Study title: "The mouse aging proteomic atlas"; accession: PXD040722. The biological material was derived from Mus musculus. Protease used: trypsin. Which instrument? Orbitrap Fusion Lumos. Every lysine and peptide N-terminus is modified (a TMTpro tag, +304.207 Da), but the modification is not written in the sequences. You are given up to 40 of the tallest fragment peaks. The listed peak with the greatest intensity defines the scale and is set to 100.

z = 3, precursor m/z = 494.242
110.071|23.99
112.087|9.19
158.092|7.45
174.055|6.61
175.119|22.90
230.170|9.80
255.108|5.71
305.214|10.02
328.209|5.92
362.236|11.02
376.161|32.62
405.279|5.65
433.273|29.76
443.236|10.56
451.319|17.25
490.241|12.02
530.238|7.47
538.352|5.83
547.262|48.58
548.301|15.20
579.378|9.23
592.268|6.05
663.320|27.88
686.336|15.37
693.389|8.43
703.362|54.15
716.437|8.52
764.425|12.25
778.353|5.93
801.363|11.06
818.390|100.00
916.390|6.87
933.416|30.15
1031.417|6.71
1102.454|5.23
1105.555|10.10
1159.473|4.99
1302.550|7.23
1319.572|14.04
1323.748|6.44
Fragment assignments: 112.087 imm R-NH3, 158.092 y1-NH3, 175.119 y1, 305.214 tag ion, 362.236 b1, 376.161 y2-NH3, 405.279 a2, 433.273 b2, 490.241 y3, 530.238 y4-NH3, 547.262 y4, 548.301 b3, 663.320 b4, 686.336 y5-NH3, 703.362 y5, 778.353 b5, 801.363 y6-NH3, 818.390 y6, 916.390 y7-NH3, 933.416 y7, 1031.417 y8-NH3, 1102.454 y9-NH3
Ranking:
#1 GADDDRGPW(+31.99)R: 0.90
Mods: dioxidation on W9 | Explained intensity: 73% | Backbone bonds with an ion: 8 of 9 | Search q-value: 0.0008 | Neutral mass: 1479.704 Da | Order not shown by the fragments: P8-W9